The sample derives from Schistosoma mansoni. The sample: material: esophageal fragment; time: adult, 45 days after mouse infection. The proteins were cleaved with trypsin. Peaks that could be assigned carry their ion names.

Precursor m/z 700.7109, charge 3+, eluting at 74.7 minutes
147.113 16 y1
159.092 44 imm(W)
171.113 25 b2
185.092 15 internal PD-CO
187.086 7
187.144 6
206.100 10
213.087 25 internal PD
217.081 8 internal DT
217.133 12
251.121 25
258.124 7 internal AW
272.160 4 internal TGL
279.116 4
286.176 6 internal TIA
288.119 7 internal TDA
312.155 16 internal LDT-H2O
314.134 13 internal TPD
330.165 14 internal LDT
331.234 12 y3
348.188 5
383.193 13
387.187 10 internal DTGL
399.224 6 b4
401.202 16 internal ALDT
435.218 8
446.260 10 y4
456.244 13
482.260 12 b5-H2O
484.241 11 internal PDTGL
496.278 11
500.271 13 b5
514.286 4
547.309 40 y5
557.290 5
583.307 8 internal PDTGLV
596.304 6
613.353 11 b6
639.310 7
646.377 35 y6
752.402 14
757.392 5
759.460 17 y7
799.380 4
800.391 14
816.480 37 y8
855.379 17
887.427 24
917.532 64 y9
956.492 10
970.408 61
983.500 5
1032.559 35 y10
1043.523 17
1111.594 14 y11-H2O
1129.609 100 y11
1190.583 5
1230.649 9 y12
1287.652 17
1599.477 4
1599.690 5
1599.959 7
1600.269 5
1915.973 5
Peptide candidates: {"VALDTIAWTPDTGLVTDALK": "99%"}
Elemental formula: C95H154N22O31
Explained intensity: 65%
Bonds covered: 15 of 19
From protein: long-chain-fatty-acid--CoA ligase (A0A3Q0KJU6)
Position in protein: 725-744
Species: Schistosoma mansoni
Stretches of unproven order: V1-A2, L3-D4, A7-W8, A18-L19
Further peaks fit a co-eluting peptide: MFFGTDDPFSGFFTSGGKR/3 at m/z 700.99, with 279.116 -> b2, 752.402 -> y7, 956.492 -> y9, 1043.523 -> y10, 1287.652 -> y12